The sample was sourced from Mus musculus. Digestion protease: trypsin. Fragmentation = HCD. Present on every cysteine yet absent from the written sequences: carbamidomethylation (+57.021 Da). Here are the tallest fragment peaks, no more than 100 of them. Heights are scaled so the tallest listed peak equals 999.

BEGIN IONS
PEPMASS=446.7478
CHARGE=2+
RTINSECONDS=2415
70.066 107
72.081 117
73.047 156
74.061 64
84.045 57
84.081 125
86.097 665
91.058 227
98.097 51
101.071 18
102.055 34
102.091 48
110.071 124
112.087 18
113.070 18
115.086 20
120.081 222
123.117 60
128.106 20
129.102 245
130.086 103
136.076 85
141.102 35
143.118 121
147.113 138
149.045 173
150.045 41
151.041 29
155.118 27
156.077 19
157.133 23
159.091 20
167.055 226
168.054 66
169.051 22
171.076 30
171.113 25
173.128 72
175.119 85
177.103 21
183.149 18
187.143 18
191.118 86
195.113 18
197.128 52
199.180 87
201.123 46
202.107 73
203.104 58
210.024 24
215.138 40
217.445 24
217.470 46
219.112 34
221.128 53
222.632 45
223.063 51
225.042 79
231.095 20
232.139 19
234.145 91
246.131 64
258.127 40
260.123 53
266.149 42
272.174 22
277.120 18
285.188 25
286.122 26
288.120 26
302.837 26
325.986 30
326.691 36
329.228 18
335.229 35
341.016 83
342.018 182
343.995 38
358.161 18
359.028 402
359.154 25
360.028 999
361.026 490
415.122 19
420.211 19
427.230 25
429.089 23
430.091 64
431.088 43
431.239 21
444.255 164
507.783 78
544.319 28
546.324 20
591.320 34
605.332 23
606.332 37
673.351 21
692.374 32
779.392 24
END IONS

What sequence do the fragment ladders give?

Precursor m/z = 446.7478, charge = 2+, neutral mass = 891.481 Da.

y series from the C-terminal end, starting value H2O + H+ (19.018):
y1 175.119: +156.101 = R
y 444.255: +269.136 = an unread stretch
y 591.320: +147.065 = F
y 692.374: +101.054 = T
y 779.392: +87.018 = S
End of the y ladder to MH+: 113.10 = L/I

These singly charged ions give only part of the sequence: LSTF{269.136}R. Each L may be isoleucine.

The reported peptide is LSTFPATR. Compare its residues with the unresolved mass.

- PAT: calculated 269.138, observed 269.136
Its calculated mass is 891.481 Da, and the precursor gives 891.481.

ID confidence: fairly high, 95%
Ion assignments: L/I immonium at 86.097, F immonium at 120.081, y(4) at 444.255, P immonium at 70.066, y(1) at 175.119, a(2) at 173.128, T immonium at 74.061, b(2) at 201.123, y(4)++ at 222.632, y(5) at 591.320, y(6) at 692.374, y(4)-NH3 at 427.230, y(7) at 779.392, R-NH3 immonium at 112.087